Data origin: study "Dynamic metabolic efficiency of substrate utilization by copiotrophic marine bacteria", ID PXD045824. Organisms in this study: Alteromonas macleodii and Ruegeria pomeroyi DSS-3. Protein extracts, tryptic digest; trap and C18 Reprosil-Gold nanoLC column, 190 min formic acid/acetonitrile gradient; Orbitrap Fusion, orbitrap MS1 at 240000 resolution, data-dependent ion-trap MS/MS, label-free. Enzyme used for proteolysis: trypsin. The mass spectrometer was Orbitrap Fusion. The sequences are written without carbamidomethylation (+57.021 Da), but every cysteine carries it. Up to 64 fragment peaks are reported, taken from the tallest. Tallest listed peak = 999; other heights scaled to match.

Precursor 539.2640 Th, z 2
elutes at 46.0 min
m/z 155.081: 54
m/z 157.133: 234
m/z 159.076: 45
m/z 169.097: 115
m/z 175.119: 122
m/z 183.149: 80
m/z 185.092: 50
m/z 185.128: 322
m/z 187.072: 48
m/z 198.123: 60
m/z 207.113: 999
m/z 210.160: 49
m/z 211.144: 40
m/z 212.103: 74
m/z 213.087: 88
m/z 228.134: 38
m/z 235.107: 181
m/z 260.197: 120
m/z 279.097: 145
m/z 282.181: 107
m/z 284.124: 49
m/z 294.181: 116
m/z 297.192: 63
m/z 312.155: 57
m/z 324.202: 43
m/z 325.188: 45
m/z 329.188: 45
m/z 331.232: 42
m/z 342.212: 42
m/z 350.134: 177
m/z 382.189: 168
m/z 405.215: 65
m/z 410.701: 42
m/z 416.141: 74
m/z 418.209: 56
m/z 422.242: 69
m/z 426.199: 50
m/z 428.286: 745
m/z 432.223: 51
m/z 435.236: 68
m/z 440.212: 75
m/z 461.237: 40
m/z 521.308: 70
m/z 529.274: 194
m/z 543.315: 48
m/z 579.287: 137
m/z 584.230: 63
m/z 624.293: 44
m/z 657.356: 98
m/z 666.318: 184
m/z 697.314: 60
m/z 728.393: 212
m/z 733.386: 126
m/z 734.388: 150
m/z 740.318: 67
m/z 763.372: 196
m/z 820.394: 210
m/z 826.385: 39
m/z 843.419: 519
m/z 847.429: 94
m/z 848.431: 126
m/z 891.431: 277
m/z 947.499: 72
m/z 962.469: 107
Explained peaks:
260.197: y2 +LK
331.232: y3 +A
428.286: y4 +P
543.315: y5 +D
657.356: y6 +N
728.393: y7 +A
843.419: y8 +D
235.107: b2 +AY
350.134: b3 +D
826.385: y8-17
207.113: a2
282.181: internal PAL
284.124: internal DPA
416.141: internal DAND
Proposed peptide: AYDANDPALK (confidence 99%)
Precursor mass error: -0.4 ppm
Matched intensity: 41%
Bond coverage: 7 of 9
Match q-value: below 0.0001
From protein: Phosphonate monoester hydrolase, putative (SPOA0390, Q5LKJ1)
Species: Ruegeria pomeroyi
Observed mass: 1076.513 Da
Likely also present: KVNPDVQFK, charge 2, m/z 537.80; its peaks: y2 294.181, b3 342.212, y3 422.242, y4 521.308, y6 733.386, y7 847.429